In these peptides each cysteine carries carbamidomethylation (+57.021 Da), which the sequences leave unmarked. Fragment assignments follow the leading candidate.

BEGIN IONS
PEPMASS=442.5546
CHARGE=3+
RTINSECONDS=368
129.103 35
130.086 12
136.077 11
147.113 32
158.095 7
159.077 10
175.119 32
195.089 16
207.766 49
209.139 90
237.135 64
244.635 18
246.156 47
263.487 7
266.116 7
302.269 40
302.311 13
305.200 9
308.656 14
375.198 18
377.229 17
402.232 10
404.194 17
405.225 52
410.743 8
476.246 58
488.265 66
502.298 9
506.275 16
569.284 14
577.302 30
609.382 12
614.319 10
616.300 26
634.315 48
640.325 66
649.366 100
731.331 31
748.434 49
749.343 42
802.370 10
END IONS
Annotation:
m/z 175.119: y1
m/z 246.156: y2
m/z 375.198: y3
m/z 476.246: y4
m/z 634.315: y6
m/z 195.089: b2
m/z 405.225: b4
m/z 506.275: b5
m/z 577.302: b6
m/z 158.095: y1-NH3
m/z 616.300: y6-H2O
m/z 308.656: y6-H2O(2+)
m/z 731.331: y7-H2O
m/z 802.370: y8-H2O
m/z 488.265: b5-H2O
m/z 244.635: b5-H2O(2+)
m/z 377.229: a4
m/z 159.077: int(GT)
ID: HGPLTADGTTEAR - almost certain, 99%
Mods: none; Intensity explained: 42%; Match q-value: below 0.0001; Organism: Homo sapiens; Neutral mass: 1324.642 Da; Residues whose order the peaks leave open: H1-G2, P3-L4, G8-T9

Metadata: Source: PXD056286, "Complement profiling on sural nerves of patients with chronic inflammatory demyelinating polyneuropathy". organism=Homo sapiens. Sample details: material: sural nerve. Proteins were subjected to digestion with trypsin. The instrument was Q Exactive HF, and the fragmentation method was HCD.